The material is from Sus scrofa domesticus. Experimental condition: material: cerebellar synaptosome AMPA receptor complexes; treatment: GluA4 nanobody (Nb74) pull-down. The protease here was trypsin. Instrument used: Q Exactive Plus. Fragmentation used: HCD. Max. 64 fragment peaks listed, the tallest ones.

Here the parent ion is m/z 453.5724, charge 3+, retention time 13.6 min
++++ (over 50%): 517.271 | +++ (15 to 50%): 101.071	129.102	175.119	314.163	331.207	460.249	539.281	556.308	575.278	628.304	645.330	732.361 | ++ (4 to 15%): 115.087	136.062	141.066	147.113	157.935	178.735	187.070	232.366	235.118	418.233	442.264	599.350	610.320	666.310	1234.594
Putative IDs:
* KVVDNASQGEGVR | 99%
Calculated monoisotopic mass: 1357.6950 Da
Precursor error: +0.3 ppm
Protein: Serine/threonine-protein kinase SMG1 (SMG1, A0A0B8RZ42)
Residues: 1630-1642
Observed mass: 1357.695 Da
Order not fixed by the main ion series: K1-D4, G11-V12
Peaks accounted for: Q immonium 101.071, y1 175.119, GE internal 187.070, y6-H2O^2 314.163, y3 331.207, b4 442.264, y4 460.249, y5 517.271, b5-NH3 539.281, b5 556.308, b6-NH3 610.320, y6-NH3 628.304, y6 645.330, y7 732.361